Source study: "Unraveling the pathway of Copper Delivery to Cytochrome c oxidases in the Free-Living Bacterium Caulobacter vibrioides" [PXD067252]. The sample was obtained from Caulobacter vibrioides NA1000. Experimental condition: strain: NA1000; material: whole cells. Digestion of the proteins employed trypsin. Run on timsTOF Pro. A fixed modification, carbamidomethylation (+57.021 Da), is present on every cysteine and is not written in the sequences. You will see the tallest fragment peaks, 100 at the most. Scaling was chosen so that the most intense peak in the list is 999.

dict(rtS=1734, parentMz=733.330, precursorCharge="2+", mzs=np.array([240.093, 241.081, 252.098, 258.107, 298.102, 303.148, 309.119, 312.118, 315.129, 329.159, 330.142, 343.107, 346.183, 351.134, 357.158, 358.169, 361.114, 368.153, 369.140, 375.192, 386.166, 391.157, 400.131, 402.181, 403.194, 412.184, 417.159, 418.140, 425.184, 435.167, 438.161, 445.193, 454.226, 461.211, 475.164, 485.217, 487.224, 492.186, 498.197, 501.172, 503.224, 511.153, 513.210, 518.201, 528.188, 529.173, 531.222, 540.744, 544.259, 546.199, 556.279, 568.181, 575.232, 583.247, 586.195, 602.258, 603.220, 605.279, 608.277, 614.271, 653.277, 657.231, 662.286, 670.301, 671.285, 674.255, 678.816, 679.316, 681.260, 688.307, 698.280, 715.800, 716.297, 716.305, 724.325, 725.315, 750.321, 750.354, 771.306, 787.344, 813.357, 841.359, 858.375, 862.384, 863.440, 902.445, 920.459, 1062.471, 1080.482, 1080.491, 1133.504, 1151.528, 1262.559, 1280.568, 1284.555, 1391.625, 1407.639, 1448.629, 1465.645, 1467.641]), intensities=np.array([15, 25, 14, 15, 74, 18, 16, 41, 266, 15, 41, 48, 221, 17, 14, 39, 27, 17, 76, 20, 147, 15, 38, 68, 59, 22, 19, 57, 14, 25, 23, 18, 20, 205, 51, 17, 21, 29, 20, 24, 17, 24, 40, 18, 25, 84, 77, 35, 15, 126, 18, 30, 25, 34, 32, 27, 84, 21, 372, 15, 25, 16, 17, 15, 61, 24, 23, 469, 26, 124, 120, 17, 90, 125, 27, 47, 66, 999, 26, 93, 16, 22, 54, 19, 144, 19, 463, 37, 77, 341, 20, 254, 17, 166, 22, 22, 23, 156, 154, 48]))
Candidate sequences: {"GQEACGIAAFDGNR": "99%"}
Calculated monoisotopic mass: 1464.6416 Da
Intensity explained: 73%
Bond coverage: 10 of 13
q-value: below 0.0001
Protein: Amidophosphoribosyltransferase (purF, A0A0H3C8U0)
Protein's organism: Caulobacter vibrioides
Precursor neutral mass: 1464.645 Da
Stretches of unproven order: G1-Q2, G12-R14
Peak annotations: y3 at 346.183; y4 at 461.211; y5 at 608.277; y6 at 679.316; y7 at 750.354; y8 at 863.440; y9 at 920.459; y10 at 1080.491; y10^2+ at 540.744; y11 at 1151.528; y12 at 1280.568; b3 at 315.129; b4 at 386.166; b5 at 546.199; b6 at 603.220; b7 at 716.305; b8 at 787.344; b9 at 858.375; y3-NH3 at 329.159; y6-NH3 at 662.286; y9-H2O at 902.445; y10-H2O at 1062.471; y12-H2O at 1262.559; b3-NH3 at 298.102; b4-H2O at 368.153; b4-NH3 at 369.140; b5-H2O at 528.188; b5-NH3 at 529.173; b6-NH3 at 586.195; b9-NH3 at 841.359; a5 at 518.201; a7 at 688.307; prec-H2O^2+ at 724.325; prec at 1465.645; internal QE at 258.107; internal ACGI at 402.181; internal EACG at 418.140